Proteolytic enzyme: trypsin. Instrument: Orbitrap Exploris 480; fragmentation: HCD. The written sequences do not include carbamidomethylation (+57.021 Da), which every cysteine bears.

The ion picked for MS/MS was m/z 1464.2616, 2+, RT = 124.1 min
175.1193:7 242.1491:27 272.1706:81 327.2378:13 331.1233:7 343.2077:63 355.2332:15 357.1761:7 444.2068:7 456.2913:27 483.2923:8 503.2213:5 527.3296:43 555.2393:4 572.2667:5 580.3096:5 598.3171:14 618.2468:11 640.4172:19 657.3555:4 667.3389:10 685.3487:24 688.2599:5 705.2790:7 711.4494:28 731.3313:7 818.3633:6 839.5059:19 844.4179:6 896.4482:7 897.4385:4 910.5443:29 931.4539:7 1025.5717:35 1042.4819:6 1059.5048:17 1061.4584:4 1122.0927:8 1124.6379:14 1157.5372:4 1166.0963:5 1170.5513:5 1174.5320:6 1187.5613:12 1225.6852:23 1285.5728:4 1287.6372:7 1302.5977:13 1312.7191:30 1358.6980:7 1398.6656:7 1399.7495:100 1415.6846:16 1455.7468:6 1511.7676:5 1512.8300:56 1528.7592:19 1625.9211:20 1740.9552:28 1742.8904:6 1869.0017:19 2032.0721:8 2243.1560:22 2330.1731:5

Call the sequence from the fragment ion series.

The precursor's neutral mass is 2926.509 Da, given m/z 1464.2616 and charge 2+.

y series (read from the C-terminus; start 19.018, water plus a proton):
y1 175.1193: +156.1015 = R
y2 272.1706: +97.0513 = P
y3 343.2077: +71.0371 = A
y4 456.2913: +113.0836 = L/I
y5 527.3296: +71.0383 = A
y6 640.4172: +113.0876 = L/I
y7 711.4494: +71.0322 = A
y8 839.5059: +128.0565 = Q
y9 910.5443: +71.0384 = A
y10 1025.5717: +115.0274 = D
y11 1124.6379: +99.0662 = V
y12 1225.6852: +101.0473 = T
y13 1312.7191: +87.0339 = S
y14 1399.7495: +87.0304 = S
y15 1512.8300: +113.0805 = L/I
y16 1625.9211: +113.0911 = L/I
y17 1740.9552: +115.0341 = D
y18 1869.0017: +128.0465 = Q
y19 2032.0721: +163.0704 = Y
y21 2243.1560: +211.0839 = maybe N + P; order not shown
y22 2330.1731: +87.0171 = S
Step from the last y ion to MH+: 597.34 = a stretch of undetermined residues

b series, read from the N-terminus, starting from a proton (1.007):
b(n) 242.1491: +241.1418 = maybe L/I + Q; order not shown
b(n) 355.2332: +113.0841 = L/I
b(n) 483.2923: +128.0591 = Q
b(n) 598.3171: +115.0248 = D
b(n) 685.3487: +87.0316 = S
b(n) 896.4482: +211.0995 = maybe N + P; order not shown
b(n) 1059.5048: +163.0566 = Y
b(n) 1187.5613: +128.0565 = Q
b(n) 1302.5977: +115.0364 = D
b(n) 1415.6846: +113.0869 = L/I
b(n) 1528.7592: +113.0746 = L/I

Putting the steps together: {241.1418}LQDS{211.0995}YQDLLSSTVDAQALALAPR. This is not a full sequence. Leu and Ile weigh the same, so both are written L.

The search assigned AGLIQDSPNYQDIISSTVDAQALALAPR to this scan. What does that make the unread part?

AGL weighs 241.143, for the gap of 241.1418.
PN weighs 211.096, for the gap of 211.0995.
The peptide's calculated mass is 2926.504 Da.

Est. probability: 99%
Peak identities: {"1399.75": "y14", "272.17": "y2", "343.21": "y3", "1512.83": "y15", "527.33": "y5", "1025.57": "y10", "1312.72": "y13", "910.54": "y9", "711.45": "y7", "1740.96": "y17", "242.15": "b3", "456.29": "y4", "685.35": "b7", "1225.69": "y12", "2243.16": "y21", "1625.92": "y16", "640.42": "y6", "1528.76": "b14", "1869.00": "y18", "839.51": "y8", "1059.50": "b10", "1415.68": "b13", "355.23": "b4", "1124.64": "y11", "598.32": "b6", "327.24": "a4", "1302.60": "b12", "1187.56": "b11", "618.25": "internal PNYQD", "667.34": "b7-H2O", "483.29": "b5", "2032.07": "y19", "1122.09": "y21^2", "357.18": "internal IQD", "731.33": "internal PNYQDI", "896.45": "b9", "331.12": "internal QDS", "444.21": "internal IQDS", "175.12": "y1", "1455.75": "precursor-NH3^2", "1042.48": "b10-NH3", "580.31": "b6-H2O", "503.22": "internal PNYQ", "2330.17": "y22", "657.36": "a7", "1285.57": "b12-NH3"}